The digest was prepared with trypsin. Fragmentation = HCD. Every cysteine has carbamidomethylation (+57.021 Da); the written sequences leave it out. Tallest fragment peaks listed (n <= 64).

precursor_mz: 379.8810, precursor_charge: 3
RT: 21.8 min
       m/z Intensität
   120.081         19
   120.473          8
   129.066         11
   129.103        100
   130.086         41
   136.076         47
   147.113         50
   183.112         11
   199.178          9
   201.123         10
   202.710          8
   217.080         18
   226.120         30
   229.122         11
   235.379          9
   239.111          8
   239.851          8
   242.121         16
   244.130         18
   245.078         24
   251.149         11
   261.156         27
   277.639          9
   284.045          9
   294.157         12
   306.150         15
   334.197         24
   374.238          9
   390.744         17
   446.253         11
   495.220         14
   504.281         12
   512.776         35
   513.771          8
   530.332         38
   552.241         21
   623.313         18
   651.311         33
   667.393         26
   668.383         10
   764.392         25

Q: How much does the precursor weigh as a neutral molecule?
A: Using (m/z − 1.00728) × 3, the mass is 1136.621 Da.

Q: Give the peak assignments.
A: y1-H2O at 129.103; y1-NH3 at 130.086; y1 at 147.113; a2 at 201.123; int. DE-CO at 217.080; b2 at 229.122; y2-NH3 at 244.130; int. DE at 245.078; int. LH at 251.149; y2 at 261.156; int. HGV at 294.157; y6 2+ at 334.197; y3 at 374.238; y7 2+ at 390.744; y8-H2O 2+ at 446.253; int. DELH at 495.220; y9 2+ at 512.776; y5 at 530.332; y6 at 667.393; b7 at 764.392

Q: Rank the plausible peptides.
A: LDELHGVINK
Est. probability: 99%

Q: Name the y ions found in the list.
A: y1, y2, y3, y5, y6, y7 and y9.

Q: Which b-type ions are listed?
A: b2 and b7.